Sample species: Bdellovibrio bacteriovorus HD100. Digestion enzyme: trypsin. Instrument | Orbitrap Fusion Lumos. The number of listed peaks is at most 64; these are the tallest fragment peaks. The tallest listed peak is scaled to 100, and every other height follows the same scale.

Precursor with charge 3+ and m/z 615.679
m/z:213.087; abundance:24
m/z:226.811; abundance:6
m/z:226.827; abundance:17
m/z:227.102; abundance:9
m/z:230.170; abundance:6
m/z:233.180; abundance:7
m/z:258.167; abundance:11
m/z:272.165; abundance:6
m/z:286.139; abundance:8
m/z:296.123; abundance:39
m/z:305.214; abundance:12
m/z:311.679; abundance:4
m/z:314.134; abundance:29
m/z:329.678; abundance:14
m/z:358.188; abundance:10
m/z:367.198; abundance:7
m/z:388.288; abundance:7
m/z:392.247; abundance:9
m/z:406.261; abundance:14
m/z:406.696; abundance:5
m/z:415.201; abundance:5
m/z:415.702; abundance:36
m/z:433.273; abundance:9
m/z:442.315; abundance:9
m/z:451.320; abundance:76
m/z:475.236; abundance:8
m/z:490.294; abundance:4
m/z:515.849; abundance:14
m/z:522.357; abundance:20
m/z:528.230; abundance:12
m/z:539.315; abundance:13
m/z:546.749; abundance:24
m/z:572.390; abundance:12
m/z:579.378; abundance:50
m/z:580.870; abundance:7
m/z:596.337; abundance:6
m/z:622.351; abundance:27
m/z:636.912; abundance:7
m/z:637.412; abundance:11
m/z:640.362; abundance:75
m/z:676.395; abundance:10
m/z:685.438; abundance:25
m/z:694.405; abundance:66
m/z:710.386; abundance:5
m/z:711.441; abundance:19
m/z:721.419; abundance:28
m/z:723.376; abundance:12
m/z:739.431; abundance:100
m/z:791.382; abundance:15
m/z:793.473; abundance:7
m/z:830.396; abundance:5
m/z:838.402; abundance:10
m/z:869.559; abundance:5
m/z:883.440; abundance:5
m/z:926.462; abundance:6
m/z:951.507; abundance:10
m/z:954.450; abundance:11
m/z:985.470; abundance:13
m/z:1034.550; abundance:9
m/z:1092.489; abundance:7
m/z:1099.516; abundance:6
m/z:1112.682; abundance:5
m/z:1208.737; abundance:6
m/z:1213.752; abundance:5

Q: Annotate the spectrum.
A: y1 (451.32) | y2 (522.36) | y3 (579.38) | y4 (694.41) | y5 (793.47) | b1 (392.25) | b2 (539.32) | b3 (640.36) | b4 (739.43) | b6 (951.51) | y4-H2O (676.40) | b3-H2O (622.35) | b4-H2O (721.42) | b7-H2O (1034.55) | a4 (711.44) | int PD (213.09) | int PDT-H2O (296.12) | int PDT (314.13) | int PDTVD (528.23) | whole tag (305.21)

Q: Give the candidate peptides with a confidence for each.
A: [TMTpro]-SFTVPDTVDGAK[TMTpro], probability 0.99

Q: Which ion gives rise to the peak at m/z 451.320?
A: The signal at m/z 451.320 is annotated y1: the last residue (K), charge 1+.

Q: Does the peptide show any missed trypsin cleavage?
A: Zero.

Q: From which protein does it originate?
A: Low molecular weight heat shock protein (hspA, Q6MHC0), residues 96 to 107.

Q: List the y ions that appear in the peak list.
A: y1, y2, y3, y4 and y5.